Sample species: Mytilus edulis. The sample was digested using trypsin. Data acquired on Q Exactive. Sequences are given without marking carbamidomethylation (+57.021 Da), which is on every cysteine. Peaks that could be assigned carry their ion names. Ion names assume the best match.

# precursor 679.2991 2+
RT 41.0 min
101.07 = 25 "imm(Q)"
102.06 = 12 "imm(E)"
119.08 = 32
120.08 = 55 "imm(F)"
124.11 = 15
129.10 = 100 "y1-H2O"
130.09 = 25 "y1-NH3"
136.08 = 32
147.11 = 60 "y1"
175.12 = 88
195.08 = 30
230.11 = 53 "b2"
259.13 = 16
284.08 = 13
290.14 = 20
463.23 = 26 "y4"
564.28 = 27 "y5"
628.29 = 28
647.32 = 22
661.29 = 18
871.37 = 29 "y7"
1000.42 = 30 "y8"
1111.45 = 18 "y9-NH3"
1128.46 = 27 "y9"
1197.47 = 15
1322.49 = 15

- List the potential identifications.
  TQQECFTCGVK
Est. probability: 0.99

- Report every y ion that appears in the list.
  y1, y4, y5, y7, y8 and y9.

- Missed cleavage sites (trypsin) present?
  None were missed.